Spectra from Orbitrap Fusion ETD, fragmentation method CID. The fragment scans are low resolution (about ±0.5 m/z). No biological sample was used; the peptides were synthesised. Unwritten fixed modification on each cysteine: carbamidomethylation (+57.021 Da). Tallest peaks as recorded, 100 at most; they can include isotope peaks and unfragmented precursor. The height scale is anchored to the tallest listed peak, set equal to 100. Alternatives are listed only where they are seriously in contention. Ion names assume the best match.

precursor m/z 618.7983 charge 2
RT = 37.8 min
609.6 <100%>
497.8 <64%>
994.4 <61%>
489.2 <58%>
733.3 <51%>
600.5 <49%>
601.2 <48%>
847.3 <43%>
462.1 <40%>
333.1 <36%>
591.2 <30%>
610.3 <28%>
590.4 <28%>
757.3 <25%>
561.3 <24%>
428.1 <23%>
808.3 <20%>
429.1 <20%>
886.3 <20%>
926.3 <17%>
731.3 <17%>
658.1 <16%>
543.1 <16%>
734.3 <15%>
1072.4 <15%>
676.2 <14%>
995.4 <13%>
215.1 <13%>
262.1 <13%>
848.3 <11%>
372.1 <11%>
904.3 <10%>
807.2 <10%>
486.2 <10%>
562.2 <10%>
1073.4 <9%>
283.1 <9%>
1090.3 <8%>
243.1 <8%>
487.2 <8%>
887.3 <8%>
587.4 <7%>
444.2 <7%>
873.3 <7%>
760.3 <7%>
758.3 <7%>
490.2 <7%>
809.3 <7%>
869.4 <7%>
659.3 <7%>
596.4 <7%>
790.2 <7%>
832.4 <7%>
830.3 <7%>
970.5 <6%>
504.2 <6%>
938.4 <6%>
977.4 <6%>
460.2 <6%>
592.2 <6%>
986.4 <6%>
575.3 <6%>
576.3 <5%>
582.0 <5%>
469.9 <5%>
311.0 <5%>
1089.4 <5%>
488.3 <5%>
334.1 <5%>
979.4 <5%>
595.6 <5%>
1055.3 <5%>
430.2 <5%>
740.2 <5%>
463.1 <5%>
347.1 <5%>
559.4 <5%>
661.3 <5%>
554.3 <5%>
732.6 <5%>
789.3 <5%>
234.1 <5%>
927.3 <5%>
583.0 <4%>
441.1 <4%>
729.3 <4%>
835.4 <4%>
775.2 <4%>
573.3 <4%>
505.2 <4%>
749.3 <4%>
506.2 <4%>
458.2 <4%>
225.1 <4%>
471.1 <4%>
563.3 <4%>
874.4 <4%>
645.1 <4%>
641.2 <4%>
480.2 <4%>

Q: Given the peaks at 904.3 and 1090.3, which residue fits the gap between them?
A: Gap 186.0: tryptophan (W), residue mass 186.1.

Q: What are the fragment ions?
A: a2+ 215.1, b2-H2O+ 225.1, b2+ 243.1, y2+ 333.1, b3-H2O+ 372.1, y3-H2O+ 444.2, y3+ 462.1, y3+ iso1 463.1, b4-H2O+ 486.2, y8++ 497.8, b4+ 504.2, b5-H2O+ 543.1, y4+ or b5+ 561.3, prec-H2O++ 609.6, b6-H2O+ or y5-H2O+ 658.1, y5+ or b6+ 676.2, y6+ 733.3, y6+ iso1 734.3, b7-H2O+ 757.3, b7+ 775.2, y7-NH3+ 830.3, y7+ 847.3, y7+ iso1 848.3, b8-H2O+ 886.3, b8+ 904.3, y8-NH3+ 977.4, y8+ 994.4, y8+ iso1 995.4, b9-H2O+ 1072.4, y9-H2O+ 1089.4, b9+ 1090.3

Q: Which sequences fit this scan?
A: EIFNGDVEWK
Estimated confidence: firm, 99%